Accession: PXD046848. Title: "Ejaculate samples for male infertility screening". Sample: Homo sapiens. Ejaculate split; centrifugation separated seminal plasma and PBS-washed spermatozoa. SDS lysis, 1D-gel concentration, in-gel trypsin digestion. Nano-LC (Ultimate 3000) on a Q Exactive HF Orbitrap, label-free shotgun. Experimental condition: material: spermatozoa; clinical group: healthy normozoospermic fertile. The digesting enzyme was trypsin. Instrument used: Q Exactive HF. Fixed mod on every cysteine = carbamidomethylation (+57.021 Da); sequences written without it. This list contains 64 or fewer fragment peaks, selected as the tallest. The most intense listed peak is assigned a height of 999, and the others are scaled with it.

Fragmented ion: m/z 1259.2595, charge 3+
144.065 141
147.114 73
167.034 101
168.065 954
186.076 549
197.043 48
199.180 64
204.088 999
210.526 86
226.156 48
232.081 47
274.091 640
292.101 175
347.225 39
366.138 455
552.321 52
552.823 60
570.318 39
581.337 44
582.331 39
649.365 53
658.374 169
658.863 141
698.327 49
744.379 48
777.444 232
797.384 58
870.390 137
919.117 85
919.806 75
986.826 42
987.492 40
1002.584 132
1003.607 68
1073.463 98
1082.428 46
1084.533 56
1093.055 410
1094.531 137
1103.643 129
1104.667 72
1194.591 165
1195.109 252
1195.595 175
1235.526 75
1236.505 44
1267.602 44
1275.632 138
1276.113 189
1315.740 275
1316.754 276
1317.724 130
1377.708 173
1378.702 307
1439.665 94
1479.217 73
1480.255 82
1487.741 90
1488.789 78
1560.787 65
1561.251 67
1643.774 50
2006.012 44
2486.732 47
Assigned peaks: none made
Rank 1: no confident match
Neutral mass: 3774.757 Da